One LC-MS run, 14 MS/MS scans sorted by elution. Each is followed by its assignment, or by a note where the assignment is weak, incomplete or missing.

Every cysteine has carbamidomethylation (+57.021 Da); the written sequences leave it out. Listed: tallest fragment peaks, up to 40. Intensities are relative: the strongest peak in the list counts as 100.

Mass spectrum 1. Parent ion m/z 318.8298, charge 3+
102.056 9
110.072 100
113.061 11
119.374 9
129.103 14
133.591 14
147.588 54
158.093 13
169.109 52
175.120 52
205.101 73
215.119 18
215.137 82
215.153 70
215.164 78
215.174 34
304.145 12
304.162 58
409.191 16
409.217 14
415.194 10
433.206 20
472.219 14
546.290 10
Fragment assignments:
mz,ion
102.056,imm. E
110.072,imm. H
147.588,b2++
158.093,y1-NH3
175.120,y1
205.101,b3++
304.162,y2
409.191,b3
409.217,y6++
415.194,y3-H2O
433.206,y3
546.290,y4
Call: HRDLEER (prob. 0.99)
Modifications: none

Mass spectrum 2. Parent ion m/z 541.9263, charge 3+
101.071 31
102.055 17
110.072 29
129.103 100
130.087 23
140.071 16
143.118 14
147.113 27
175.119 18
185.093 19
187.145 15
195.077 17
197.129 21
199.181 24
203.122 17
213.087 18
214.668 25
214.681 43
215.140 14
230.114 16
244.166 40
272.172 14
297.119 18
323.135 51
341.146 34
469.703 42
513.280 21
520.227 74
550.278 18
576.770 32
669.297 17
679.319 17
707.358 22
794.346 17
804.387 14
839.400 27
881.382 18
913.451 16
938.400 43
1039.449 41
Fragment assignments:
mz,ion
101.071,imm. Q
102.055,a1
129.103,y1-H2O
130.087,y1-NH3
147.113,y1
213.087,b2-H2O
341.146,b3-H2O
469.703,y8++
520.227,y9++
550.278,y4
576.770,y10++
679.319,y5
794.346,y6
881.382,y7
938.400,y8
1039.449,y9
Call: ETQIITGSDESCRK (prob. 0.99)
Modifications: only the fixed ones

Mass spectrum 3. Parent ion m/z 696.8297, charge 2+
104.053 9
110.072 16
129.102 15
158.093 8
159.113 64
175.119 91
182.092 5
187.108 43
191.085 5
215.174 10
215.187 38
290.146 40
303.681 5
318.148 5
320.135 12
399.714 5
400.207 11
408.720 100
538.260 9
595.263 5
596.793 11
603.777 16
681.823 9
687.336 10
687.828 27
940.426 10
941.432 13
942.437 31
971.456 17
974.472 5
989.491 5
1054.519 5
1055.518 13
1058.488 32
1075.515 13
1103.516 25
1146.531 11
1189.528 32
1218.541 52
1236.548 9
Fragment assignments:
mz,ion
104.053,imm. M
158.093,y1-NH3
159.113,a2
175.119,y1
187.108,b2
290.146,y2
318.148,b3
399.714,y6-H2O++
400.207,y6-NH3++
408.720,y6++
538.260,y9++
595.263,y10-NH3++
603.777,y10++
687.828,prec-H2O++
971.456,y8-NH3
974.472,b9
1058.488,y9-NH3
1075.515,y9
1103.516,b10
1189.528,y10-NH3
1218.541,b11
Call: SVMSGDQLREDR (prob. 0.99)
Modifications: none

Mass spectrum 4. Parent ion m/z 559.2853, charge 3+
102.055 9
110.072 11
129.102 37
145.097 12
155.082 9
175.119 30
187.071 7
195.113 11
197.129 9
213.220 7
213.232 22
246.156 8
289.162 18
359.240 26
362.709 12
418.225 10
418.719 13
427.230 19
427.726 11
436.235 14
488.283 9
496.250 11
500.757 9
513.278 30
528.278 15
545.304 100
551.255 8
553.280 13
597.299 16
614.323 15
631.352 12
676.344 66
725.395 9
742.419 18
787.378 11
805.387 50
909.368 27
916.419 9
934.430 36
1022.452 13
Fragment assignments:
mz,ion
102.055,imm. E
175.119,y1
187.071,internal-GE
246.156,y2
359.240,y3
362.709,b6-H2O++
427.230,b7-H2O++
427.726,b7-NH3++
436.235,b7++
488.283,y4
496.250,b4-NH3
500.757,b8++
513.278,b4
528.278,y5-NH3
545.304,y5
553.280,prec-H2O+++
597.299,b5-NH3
614.323,b5
676.344,y6
725.395,b6-NH3
742.419,b6
787.378,y7-H2O
805.387,y7
916.419,y8-H2O
934.430,y8
Call: QLRDTKEEMGELAR (prob. 0.99)
Modifications: none

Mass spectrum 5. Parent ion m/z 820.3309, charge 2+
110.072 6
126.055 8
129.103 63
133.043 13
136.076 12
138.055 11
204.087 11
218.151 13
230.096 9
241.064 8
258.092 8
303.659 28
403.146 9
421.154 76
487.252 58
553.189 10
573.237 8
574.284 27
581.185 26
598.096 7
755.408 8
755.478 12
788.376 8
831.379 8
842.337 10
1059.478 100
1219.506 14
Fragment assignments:
mz,ion
129.103,y1-H2O
133.043,a1
136.076,imm. Y
218.151,y2
230.096,a2
258.092,b2
403.146,b3-H2O
421.154,b3
487.252,y5
553.189,a4
573.237,internal-PMEQS
574.284,y6
581.185,b4
831.379,y8
1059.478,y10
1219.506,y11
Call: CPYCPMEQSPGDAK (prob. 0.99)
Modifications: only the fixed ones

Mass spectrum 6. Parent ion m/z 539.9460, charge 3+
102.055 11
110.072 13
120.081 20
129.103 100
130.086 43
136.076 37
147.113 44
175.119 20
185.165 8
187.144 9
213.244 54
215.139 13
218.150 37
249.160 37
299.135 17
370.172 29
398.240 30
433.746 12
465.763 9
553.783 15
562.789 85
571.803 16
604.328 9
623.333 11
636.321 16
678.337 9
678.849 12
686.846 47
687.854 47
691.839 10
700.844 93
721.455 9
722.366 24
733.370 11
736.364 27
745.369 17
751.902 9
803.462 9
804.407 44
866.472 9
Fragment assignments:
mz,ion
102.055,a1
120.081,imm. F
129.103,y1-H2O
130.086,y1-NH3
147.113,y1
218.150,y2
553.783,b9-H2O++
562.789,b9++
636.321,b10++
691.839,b11-H2O++
700.844,b11++
736.364,b12++
Call: EELRPVREDFEAK (prob. 0.90)
Modifications: none

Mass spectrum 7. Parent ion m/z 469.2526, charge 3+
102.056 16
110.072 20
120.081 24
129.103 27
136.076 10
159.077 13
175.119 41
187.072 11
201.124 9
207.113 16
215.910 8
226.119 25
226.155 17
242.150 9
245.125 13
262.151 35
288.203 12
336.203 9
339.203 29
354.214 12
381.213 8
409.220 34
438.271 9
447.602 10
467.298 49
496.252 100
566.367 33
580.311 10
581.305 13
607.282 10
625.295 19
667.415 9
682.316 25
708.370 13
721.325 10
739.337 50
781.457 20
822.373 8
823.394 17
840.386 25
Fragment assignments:
mz,ion
102.056,imm. E
120.081,imm. F
159.077,internal-TG
175.119,y1
187.072,internal-GE
201.124,internal-VT
226.119,internal-PQ
226.155,b2
242.150,internal-QL
245.125,y2-NH3
262.151,y2
336.203,b3-H2O
339.203,internal-PQL
354.214,b3
409.220,y3
438.271,internal-PQLV
467.298,b4
496.252,y4
566.367,b5
607.282,y5-H2O
625.295,y5
667.415,b6
682.316,y6
721.325,y7-H2O
739.337,y7
781.457,b8
822.373,y8-H2O
840.386,y8
Call: KPQLVTGGESFSR (prob. 0.99)
Modifications: none

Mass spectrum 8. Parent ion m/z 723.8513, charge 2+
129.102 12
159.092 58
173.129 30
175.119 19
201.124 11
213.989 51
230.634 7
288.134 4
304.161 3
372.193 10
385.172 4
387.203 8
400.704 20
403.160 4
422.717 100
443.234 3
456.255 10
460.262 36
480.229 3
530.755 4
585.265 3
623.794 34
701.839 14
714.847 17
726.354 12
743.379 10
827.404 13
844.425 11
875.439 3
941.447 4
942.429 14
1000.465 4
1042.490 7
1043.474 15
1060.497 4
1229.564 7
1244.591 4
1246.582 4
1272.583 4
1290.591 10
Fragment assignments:
mz,ion
159.092,imm. W
173.129,a2
175.119,y1
201.124,b2
288.134,internal-WT
304.161,y2
372.193,y6++
385.172,internal-DTPA
387.203,b3
403.160,internal-WTD
422.717,y7++
443.234,y3-NH3
460.262,y3
480.229,y8++
530.755,y9++
585.265,b5-H2O
623.794,y10++
714.847,prec-H2O++
726.354,y6-NH3
743.379,y6
827.404,y7-NH3
844.425,y7
941.447,y8-H2O
942.429,y8-NH3
1042.490,y9-H2O
1043.474,y9-NH3
1060.497,y9
1229.564,y10-NH3
1244.591,a11
1246.582,y10
1272.583,b11
Call: SIWTDTPADRER (prob. 0.99)
Modifications: none

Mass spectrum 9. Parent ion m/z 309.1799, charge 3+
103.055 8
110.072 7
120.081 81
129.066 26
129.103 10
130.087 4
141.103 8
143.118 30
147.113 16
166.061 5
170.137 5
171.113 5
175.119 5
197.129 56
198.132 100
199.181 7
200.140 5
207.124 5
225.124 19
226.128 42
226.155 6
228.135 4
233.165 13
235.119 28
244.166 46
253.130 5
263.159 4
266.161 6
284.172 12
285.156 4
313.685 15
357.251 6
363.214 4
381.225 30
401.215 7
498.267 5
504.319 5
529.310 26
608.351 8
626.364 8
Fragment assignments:
mz,ion
110.072,imm. H
120.081,imm. F
129.103,y1-H2O
130.087,y1-NH3
147.113,y1
266.161,y2-H2O
284.172,y2
285.156,internal-GIN
363.214,y3-H2O
381.225,y3
608.351,y5
Call: FGINIPHK (prob. 0.99)
Modifications: none

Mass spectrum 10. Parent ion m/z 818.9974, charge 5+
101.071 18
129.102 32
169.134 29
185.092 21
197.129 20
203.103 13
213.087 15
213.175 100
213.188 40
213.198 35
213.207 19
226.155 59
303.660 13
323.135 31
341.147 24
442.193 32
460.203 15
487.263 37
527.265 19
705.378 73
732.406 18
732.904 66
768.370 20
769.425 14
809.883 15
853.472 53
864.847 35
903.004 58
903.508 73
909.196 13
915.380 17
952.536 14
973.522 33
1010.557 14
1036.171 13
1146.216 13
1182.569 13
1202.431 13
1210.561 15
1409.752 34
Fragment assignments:
mz,ion
101.071,imm. Q
129.102,y1-H2O
203.103,a2
213.087,b2-H2O
341.147,b3-H2O
442.193,b4-H2O
460.203,b4
487.263,y8++
527.265,internal-PVMAQ
705.378,y12++
769.425,y13++
853.472,y15++
903.004,y16++
903.508,y16++ 13C
952.536,y17++
973.522,y8
1409.752,y12
Call: ETQTPVMAQPKEDEEEDDDVVAPKPPIEPEEEKTLK (prob. 0.60)

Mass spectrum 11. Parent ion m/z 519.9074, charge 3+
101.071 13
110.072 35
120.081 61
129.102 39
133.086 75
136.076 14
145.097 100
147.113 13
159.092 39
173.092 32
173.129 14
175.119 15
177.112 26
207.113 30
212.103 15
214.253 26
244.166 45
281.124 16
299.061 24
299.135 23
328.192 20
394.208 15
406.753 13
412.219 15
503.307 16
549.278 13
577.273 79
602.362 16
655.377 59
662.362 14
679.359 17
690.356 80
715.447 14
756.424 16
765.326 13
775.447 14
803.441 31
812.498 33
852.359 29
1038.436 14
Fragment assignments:
mz,ion
101.071,imm. Q
110.072,imm. H
120.081,imm. F
145.097,a2
159.092,imm. W
173.092,b2
765.326,y6
852.359,y7
1038.436,y8
Call: TAFSLWSHEQTHN (prob. 0.90)
Modifications: none

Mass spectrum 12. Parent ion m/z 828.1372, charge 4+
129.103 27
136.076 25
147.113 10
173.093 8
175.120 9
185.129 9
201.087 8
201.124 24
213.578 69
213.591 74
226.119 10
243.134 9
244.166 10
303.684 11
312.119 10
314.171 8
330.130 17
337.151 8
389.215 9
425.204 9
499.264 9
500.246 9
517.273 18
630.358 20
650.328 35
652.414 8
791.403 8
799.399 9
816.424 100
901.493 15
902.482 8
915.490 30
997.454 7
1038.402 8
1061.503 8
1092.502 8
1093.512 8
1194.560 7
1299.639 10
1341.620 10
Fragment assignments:
mz,ion
129.103,y1-H2O
136.076,imm. Y
147.113,y1
173.093,a2
185.129,internal-LA
201.087,b2
243.134,internal-EL
312.119,b3-H2O
314.171,internal-AEL
330.130,b3
389.215,y3
425.204,b4-H2O
499.264,y4-H2O
500.246,y4-NH3
517.273,y4
630.358,y5
799.399,y7-NH3
816.424,y7
915.490,y8
997.454,b10-NH3
Call: EAELENSGLALYDGKDGTDGETEVGEIQQNK (prob. 0.90)
Modifications: none

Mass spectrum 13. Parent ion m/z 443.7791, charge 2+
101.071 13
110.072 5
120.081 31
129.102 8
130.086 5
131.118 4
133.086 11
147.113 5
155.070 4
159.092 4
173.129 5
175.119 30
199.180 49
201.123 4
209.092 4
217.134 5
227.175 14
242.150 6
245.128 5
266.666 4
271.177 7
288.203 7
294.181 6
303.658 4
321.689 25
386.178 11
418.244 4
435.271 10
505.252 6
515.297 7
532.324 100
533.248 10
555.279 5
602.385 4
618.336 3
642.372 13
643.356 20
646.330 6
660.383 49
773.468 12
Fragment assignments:
mz,ion
101.071,imm. Q
120.081,imm. F
175.119,y1
199.180,a2
217.134,internal-PF-CO
227.175,b2
242.150,internal-LQ
245.128,internal-PF
266.666,y4++
271.177,y2-NH3
288.203,y2
418.244,y3-NH3
435.271,y3
515.297,y4-NH3
532.324,y4
643.356,y5-NH3
660.383,y5
773.468,y6
Call: LLQPFLR (prob. 0.99)
Modifications: none

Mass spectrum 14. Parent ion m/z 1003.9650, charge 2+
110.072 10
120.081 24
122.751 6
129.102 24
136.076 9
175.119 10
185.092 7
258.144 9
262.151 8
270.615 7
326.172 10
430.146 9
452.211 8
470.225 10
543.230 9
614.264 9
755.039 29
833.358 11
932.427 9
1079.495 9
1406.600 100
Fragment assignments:
mz,ion
120.081,imm. F
136.076,imm. Y
175.119,y1
258.144,internal-LGS
262.151,y2
326.172,b3-H2O
470.225,b5-H2O
833.358,y6
932.427,y7
1079.495,y8
1406.600,y11
Call: ETLGSLPDDFVCYFTSR (prob. 0.90)
Modifications: only the fixed ones

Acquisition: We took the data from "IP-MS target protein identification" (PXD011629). Monoclonal antibodies were used to immunoprecipitate their target proteins from cell culture extracts, maize or zebrafish tissue lysates. The specific bands, identified by comparison with a negative antibody control on SDS-PAGE and Western blot, were excised and analysed by LC-MS/MS to identify the antigen. Recorded for this sample: material: SDS-PAGE gel band of immunoprecipitate; treatment: immunoprecipitation with monoclonal antibody; extract: antibody pull-down, in-gel digest. The protease used was trypsin. Precursor fragmentation: HCD.